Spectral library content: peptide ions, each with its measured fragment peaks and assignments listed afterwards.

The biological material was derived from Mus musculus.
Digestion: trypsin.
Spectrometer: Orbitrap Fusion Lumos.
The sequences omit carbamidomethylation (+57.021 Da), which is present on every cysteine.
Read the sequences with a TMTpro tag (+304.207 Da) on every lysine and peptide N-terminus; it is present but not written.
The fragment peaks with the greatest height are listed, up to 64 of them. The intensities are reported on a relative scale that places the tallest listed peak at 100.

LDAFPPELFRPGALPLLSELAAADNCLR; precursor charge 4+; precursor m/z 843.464
> 1416.68 8
> 1373.84 10
> 1269.67 12
> 1268.70 12
> 1219.60 12
> 1185.70 11
> 1185.16 14
> 1078.62 11
> 1077.12 9
> 1042.56 17
> 1041.55 16
> 1020.59 58
> 1020.10 30 b16^2+
> 1006.59 15
> 1004.51 14
> 1003.50 11 y9
> 963.57 8
> 954.52 9
> 915.02 71 b14^2+
> 901.52 30
> 901.03 14
> 890.41 51 y8
> 858.99 18
> 858.47 14 b13^2+
> 819.38 58 y7
> 768.45 22
> 751.43 100 b4
> 748.34 36 y6
> 746.43 10
> 745.92 10 b10^2+
> 737.45 12
> 736.43 12
> 735.94 12
> 733.44 13
> 723.43 21
> 717.47 10
> 677.31 20 y5
> 653.42 29
> 651.45 9
> 645.37 12
> 644.88 10
> 630.88 10
> 604.37 47 b3
> 562.28 38 y4
> 552.38 16
> 540.31 12
> 539.81 10
> 533.33 20 b2
> 532.26 25
> 475.24 9
> 451.32 40
> 418.30 18 b1
> 418.22 11
> 305.22 13 intact tag
> 305.13 73
> 277.14 44
> 230.17 17
> 218.15 9
> 211.15 16 int(LP)
> 183.15 9 int(LP-28)
> 175.12 27 y1
> 152.23 9
> 120.08 30 imm(F)
> 102.06 10 imm(E)
Reliability: secure, 99%